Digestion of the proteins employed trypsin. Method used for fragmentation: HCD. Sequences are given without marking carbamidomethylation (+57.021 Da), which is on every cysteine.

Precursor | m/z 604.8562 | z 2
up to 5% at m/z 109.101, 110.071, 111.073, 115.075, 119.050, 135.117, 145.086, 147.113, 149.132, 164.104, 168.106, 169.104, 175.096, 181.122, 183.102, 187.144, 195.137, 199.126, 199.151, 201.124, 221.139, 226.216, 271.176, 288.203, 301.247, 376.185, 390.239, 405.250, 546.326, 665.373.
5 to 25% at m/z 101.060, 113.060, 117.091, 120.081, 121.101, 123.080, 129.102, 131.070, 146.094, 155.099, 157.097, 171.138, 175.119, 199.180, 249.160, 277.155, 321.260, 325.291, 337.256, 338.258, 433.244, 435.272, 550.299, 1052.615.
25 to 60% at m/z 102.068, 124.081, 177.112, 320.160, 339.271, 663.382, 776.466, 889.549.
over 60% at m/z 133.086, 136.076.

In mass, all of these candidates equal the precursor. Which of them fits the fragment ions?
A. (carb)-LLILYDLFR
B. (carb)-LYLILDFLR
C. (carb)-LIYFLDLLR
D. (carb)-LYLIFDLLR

Answer: B ((carb)-LYLILDFLR).

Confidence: almost certain, 99%
Annotation: 175.12 = y1+, 288.20 = y2+, 435.27 = y3+, 550.30 = y4+, 663.38 = y5+, 776.47 = y6+, 889.55 = y7+, 1052.62 = y8+, 157.10 = b1+, 320.16 = b2+, 433.24 = b3+, 546.33 = b4+, 271.18 = y2-NH3+, 129.10 = a1+, 405.25 = a3+, 249.16 = int(YL-CO), 277.16 = int(YL), 376.19 = int(LDF), 390.24 = int(YLI), 120.08 = F immonium, 136.08 = Y immonium